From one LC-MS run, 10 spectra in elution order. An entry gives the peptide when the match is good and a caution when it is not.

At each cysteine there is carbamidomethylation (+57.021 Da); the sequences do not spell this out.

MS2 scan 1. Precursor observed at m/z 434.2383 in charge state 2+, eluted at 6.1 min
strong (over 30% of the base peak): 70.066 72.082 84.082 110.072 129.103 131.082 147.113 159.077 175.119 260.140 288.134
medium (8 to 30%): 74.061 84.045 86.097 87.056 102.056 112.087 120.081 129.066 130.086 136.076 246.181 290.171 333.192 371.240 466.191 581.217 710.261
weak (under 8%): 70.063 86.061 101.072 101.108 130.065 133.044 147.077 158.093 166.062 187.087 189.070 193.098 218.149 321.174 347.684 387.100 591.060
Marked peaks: -
Sequence: no confident match

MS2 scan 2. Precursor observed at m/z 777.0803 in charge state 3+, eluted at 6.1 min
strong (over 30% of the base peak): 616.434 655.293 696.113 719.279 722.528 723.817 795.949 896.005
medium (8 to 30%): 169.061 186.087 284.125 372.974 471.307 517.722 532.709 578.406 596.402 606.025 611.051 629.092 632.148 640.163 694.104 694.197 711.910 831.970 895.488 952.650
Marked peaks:
- 169.061: b(2)-17
- 186.087: b(2)
- 284.125: GPE internal
- 471.307: y(4)
- 711.910: y(12)^2+
- 795.949: y(14)^2+
- 895.488: y(17)^2+
- 952.650: y(8)
Sequence: GQAGPEGAAPAPEEDKKPKPARK 90%
Modifications: none
Elemental formula: C100H165N31O33
Precursor mass error: +0.2 ppm
Cleavages seen: 6 of 22
Taxon: Mus musculus
Order taken from the database: G1-Q2, A3-E6, G7-A9, P10-A11, P12-D15, K16-K19, P20-K23

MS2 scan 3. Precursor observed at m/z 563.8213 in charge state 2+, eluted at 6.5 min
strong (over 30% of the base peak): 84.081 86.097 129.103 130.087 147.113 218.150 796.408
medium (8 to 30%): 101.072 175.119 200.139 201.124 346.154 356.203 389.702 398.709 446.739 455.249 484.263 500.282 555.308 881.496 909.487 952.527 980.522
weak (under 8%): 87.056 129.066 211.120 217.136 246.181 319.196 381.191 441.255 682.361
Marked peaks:
- 84.081: imm K-17
- 86.097: imm L/I
- 87.056: imm N
- 101.072: a(2)
- 129.066: b(2)
- 129.103: y(1)-18
- 130.087: y(1)-17
- 147.113: y(1)
- 200.139: y(2)-18
- 201.124: y(2)-17
- 218.150: y(2)
- 356.203: b(4)
- 389.702: b(8)-18^2+
- 398.709: b(8)^2+
- 446.739: b(9)-17^2+
- 455.249: b(9)^2+
- 484.263: b(5)
- 555.308: p-17^2+
- 682.361: b(7)
- 796.408: b(8)
- 881.496: a(9)
- 909.487: b(9)
- 952.527: a(10)
- 980.522: b(10)
Sequence: GAARQPTNLAK 99%
Modifications: none
Elemental formula: C47H83N17O15
Precursor mass error: +2.3 ppm
Cleavages seen: 7 of 10
Taxon: Mus musculus
Order taken from the database: G1-A2, A3-R4, P6-T7

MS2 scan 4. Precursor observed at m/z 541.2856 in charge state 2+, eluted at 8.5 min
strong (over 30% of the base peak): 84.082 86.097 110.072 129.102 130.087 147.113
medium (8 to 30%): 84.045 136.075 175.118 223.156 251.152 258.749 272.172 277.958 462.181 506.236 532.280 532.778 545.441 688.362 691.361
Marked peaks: -
Sequence: unknown

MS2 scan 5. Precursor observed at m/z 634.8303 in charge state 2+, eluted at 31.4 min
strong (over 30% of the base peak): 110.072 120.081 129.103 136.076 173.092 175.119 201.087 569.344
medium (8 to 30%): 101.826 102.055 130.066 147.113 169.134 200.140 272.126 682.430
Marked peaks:
- 102.055: a(1)
- 173.092: a(2)
- 175.119: y(1)
- 201.087: b(2)
- 272.126: b(3)
- 569.344: y(5)
- 682.430: y(6)
Sequence: EAAAEDIPSLPR 90%
Modifications: none
Elemental formula: C54H89N15O20
Precursor mass error: +4.1 ppm
Cleavages seen: 5 of 11
Taxon: Mus musculus
Order taken from the database: E1-A2, A4-D6, P8-P11

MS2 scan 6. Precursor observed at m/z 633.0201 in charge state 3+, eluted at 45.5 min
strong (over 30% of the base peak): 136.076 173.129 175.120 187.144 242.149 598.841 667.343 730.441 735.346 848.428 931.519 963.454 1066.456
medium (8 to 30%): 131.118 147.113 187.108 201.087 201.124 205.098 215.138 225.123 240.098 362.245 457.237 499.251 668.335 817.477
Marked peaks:
- 147.113: y(1)
- 225.123: b(2)-17
- 242.149: b(2)
- 457.237: SLQQ internal
- 499.251: b(4)
- 667.343: b(6)-18
- 730.441: y(6)
- 817.477: y(7)
- 931.519: y(8)
Sequence: LQQEVSPALNSLQQTLK 90%
Modifications: none
Elemental formula: C82H141N23O28
Precursor mass error: +3.6 ppm
Cleavages seen: 6 of 16
Taxon: Mus musculus
Order taken from the database: L1-Q2, Q3-E4, V5-L9, L12-L16

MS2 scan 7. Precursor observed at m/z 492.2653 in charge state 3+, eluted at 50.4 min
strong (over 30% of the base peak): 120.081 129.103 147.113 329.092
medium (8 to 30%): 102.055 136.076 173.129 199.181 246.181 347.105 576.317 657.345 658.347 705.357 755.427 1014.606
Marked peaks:
- 102.055: imm E
- 120.081: imm F
- 129.103: y(1)-18
- 147.113: y(1)
- 246.181: y(2)
- 576.317: y(5)
- 657.345: b(5)
- 705.357: y(6)
Sequence: KFFSFIEGCLVK 90%
Modifications: only the fixed ones
Elemental formula: C71H107N15O17S
Precursor mass error: +3.4 ppm
Cleavages seen: 5 of 11
Order taken from the database: K1-F5, G8-L10

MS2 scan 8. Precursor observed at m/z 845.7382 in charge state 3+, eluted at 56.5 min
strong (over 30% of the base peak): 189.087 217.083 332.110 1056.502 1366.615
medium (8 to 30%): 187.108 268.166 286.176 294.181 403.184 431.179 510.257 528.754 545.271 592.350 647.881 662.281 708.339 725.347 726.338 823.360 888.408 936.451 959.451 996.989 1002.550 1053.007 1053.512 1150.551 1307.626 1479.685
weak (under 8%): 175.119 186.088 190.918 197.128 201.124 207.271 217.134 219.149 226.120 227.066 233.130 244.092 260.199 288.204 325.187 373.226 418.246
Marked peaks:
- 189.087: a(2)
- 217.083: b(2)
- 244.092: QD internal
- 294.181: y(2)
- 332.110: b(3)
- 373.226: PFK internal
- 403.184: a(4)
- 431.179: b(4)
- 510.257: y(4)
- 528.754: y(9)^2+
- 662.281: PAYSQD internal
- 725.347: y(6)
- 888.408: y(7)
- 959.451: y(8)
- 1053.007: y(18)^2+
- 1056.502: y(9)
- 1366.615: b(12)
Sequence: SEDVLDYGPFKDIPAYSQDTFK 90%
Modifications: none
Elemental formula: C116H167N25O39
Precursor mass error: +2.9 ppm
Cleavages seen: 10 of 21
Taxon: Mus musculus
Order taken from the database: S1-E2, L5-D12, S17-Q18, D19-T20, F21-K22

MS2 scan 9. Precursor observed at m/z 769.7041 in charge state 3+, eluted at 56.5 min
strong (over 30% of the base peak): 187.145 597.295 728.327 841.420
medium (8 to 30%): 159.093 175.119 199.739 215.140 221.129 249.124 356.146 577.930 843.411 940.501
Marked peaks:
- 175.119: y(1)
- 187.145: a(2)
- 215.140: b(2)
- 597.295: y(5)
- 728.327: y(6)
- 841.420: y(7)
Sequence: TIIDMSSANGVDYVIMGMPHR 90%
Modifications: none
Elemental formula: C98H159N27O31S3
Precursor mass error: +2.0 ppm
Cleavages seen: 5 of 20
Taxon: Mus musculus
Order taken from the database: T1-I2, I3-V14, G17-H20

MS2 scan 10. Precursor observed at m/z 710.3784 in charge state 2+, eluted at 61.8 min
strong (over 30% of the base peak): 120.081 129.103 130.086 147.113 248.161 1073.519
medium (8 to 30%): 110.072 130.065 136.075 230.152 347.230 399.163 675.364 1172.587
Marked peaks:
- 129.103: y(1)-18
- 130.086: y(1)-17
- 147.113: y(1)
- 230.152: b(2)
- 248.161: y(2)
- 347.230: y(3)
- 1073.519: b(9)
- 1172.587: b(10)
Sequence: KTTEENQELVTK 90%
Modifications: none
Elemental formula: C59H102N16O24
Precursor mass error: +11.9 ppm
Cleavages seen: 4 of 11
Taxon: Mus musculus
Order taken from the database: K1-T2, T3-L9

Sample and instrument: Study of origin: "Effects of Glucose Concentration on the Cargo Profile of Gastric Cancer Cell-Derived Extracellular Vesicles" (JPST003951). The specimen is from Mus musculus. The peptides come from proteins digested with trypsin. Acquisition was done on Q Exactive.